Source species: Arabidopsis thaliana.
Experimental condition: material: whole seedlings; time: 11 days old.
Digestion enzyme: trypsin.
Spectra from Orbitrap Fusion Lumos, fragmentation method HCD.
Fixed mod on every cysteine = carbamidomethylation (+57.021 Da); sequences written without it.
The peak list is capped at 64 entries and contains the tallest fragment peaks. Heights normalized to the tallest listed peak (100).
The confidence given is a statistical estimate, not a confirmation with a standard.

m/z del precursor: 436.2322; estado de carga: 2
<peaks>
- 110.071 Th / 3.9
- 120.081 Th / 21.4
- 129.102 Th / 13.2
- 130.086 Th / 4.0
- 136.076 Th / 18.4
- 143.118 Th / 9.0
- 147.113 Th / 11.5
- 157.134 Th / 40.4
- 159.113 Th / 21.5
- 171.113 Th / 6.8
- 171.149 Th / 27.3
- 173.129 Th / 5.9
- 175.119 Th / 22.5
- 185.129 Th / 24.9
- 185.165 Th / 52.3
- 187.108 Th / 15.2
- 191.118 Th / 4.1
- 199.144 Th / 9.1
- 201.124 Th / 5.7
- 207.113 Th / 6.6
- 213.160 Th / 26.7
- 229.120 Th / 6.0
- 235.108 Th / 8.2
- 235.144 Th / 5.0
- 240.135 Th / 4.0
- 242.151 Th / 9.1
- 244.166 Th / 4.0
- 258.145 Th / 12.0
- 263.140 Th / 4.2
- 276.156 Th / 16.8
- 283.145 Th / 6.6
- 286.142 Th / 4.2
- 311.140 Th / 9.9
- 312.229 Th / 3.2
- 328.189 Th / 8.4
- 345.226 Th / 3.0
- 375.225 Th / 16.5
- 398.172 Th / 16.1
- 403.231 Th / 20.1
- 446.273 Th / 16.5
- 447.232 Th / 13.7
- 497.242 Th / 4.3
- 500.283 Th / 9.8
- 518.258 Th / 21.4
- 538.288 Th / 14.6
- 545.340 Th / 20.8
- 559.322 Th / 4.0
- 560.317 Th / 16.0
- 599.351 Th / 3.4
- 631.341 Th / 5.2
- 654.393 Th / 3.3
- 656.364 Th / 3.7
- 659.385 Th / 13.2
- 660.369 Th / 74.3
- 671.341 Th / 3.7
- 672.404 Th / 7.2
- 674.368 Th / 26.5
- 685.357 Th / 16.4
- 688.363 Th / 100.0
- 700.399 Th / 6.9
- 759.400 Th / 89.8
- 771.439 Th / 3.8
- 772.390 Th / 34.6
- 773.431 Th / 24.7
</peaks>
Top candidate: VSFYVEK
Conf.: 0.99
Mods: none; Precursor mass error: +1.3 ppm; Bond coverage: 6 of 6; Neutral mass: 870.450 Da; Order not fixed by the main ion series: none
Matched peaks:
- 120.081: imm(F)
- 129.102: y1-H2O+
- 130.086: y1-NH3+
- 136.076: imm(Y)
- 147.113: y1+
- 159.113: a2+
- 187.108: b2+
- 258.145: y2-H2O+
- 276.156: y2+
- 375.225: y3+
- 497.242: b4+
- 538.288: y4+
- 685.357: y5+
- 772.390: y6+